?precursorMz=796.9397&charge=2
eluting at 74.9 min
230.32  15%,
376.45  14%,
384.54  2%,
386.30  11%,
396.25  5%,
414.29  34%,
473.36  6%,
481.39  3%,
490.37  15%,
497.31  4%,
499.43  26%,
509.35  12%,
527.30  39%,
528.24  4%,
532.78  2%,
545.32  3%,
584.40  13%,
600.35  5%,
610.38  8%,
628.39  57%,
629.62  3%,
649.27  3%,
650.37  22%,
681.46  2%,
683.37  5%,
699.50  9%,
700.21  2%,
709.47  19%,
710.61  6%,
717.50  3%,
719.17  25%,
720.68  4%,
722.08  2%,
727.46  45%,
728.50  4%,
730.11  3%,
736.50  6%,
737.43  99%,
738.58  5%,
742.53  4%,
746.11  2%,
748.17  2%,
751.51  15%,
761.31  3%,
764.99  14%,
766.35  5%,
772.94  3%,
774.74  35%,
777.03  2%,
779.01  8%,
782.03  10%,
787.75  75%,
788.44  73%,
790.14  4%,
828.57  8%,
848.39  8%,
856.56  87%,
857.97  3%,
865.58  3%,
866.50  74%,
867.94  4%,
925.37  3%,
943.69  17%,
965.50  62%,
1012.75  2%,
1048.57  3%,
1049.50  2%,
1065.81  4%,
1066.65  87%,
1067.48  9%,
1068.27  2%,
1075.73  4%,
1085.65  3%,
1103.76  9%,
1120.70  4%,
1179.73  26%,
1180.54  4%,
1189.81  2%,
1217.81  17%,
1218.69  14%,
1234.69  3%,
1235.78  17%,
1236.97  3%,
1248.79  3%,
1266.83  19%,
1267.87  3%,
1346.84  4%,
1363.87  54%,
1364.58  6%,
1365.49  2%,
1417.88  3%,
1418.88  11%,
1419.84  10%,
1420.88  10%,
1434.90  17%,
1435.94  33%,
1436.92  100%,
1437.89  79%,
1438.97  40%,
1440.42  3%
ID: (+229.16)-PSLTVESC(+57.02)NK(+229.16) - 99%
PTMs: a TMT 6/10/11-plex tag on the N-terminus, carbamidomethylation on C8 and a TMT 6/10/11-plex tag on K10
Elemental formula: C62[13C]8H119N15[15N]2O22S
Theoretical neutral mass: 1591.8645 Da
Precursor error: +0.2 ppm
From protein: Alanine transaminase (PAPYR_3344, A0ABQ8UMD4)
Protein positions: 5-14
Observed mass: 1591.865 Da
Ions assigned:
  737.43 y4
  1066.65 y7
  856.56 b6
  787.75 prec-H2O^2
  866.50 y5
  965.50 y6
  628.39 b4
  727.46 b5
  527.30 b3
  414.29 b2
  1179.73 y8
  499.43 a3
  650.37 y3
  709.47 b5-H2O
  1266.83 y9
  943.69 b7
  490.37 y2
  376.45 y1
  509.35 b3-H2O
  386.30 a2
  1067.48 y7 M+1
  1103.76 b8
  699.50 a5
  610.38 b4-H2O
  828.57 a6
  848.39 y5-H2O
  710.61 b5-H2O M+1
  473.36 y2-NH3
  738.58 y4 M+1
  600.35 a4
  396.25 b2-H2O
  728.50 b5 M+1
  1180.54 y8 M+1
  528.24 b3 M+1
  1248.79 y9-H2O
  1048.57 y7-H2O
  1085.65 b8-H2O
  1267.87 y9 M+1

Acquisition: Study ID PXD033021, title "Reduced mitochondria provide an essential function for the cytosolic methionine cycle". Sampled organism(s): Paratrimastix pyriformis. The sample: material: cells; tmt channels: differential centrifugation subcellular fractions (LOPIT). enzyme=trypsin. Precursors were fragmented using CID; instrument: Orbitrap Fusion. Fragment m/z values are accurate only to about 0.5.